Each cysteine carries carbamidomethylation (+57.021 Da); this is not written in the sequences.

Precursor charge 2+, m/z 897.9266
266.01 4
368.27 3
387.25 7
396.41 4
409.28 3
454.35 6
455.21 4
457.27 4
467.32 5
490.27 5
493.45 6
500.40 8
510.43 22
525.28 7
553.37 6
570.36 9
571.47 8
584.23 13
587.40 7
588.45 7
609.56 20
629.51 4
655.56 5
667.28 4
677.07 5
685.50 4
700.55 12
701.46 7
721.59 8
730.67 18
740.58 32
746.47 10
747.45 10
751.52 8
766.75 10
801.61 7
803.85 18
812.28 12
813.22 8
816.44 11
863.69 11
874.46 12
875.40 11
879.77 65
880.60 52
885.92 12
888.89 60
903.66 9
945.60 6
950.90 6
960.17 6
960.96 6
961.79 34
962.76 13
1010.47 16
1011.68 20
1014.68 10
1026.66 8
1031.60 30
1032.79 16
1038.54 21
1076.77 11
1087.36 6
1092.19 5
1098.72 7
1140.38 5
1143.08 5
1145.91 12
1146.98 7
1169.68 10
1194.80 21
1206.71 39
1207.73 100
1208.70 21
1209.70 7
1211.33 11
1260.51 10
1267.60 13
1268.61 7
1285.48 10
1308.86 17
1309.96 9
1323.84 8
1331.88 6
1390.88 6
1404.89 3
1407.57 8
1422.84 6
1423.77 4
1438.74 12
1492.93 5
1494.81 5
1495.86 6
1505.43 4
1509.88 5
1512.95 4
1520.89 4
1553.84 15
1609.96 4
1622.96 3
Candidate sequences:
1. QIDDEYQYMVNLQK[+8.0142] - confident
Modifications: a heavy SILAC label on K14
Monoisotopic mass: 1793.8385 Da
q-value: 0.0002
Residues the ladder does not order: Q1-I2, L12-K14
Assigned peaks:
* 888.89 = p-H2O++
* 740.58 = y6
* 1031.60 = y8
* 510.43 = y4
* 1194.80 = y9
* 1038.54 = b8-NH3
* 609.56 = y5
* 1032.79 = y8 isotope
* 1553.84 = y12
* 584.23 = b5-NH3
* 1267.60 = b10-H2O
* 874.46 = b7-H2O
* 1438.74 = y11
* 746.47 = b6-H2O
* 1014.68 = y8-NH3
* 903.66 = y7
* 1323.84 = y10
* 1495.86 = b12-NH3
* 493.45 = y4-NH3
* 454.35 = b4-H2O
* 1494.81 = b12-H2O
* 396.41 = y3
* 1622.96 = b13-H2O

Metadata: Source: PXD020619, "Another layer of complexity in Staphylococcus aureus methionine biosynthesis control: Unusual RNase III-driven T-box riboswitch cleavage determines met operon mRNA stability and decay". Sample from Staphylococcus aureus subsp. aureus str. Newman. The digestion used trypsin. MS2 resolution: low (0.5 m/z tolerance).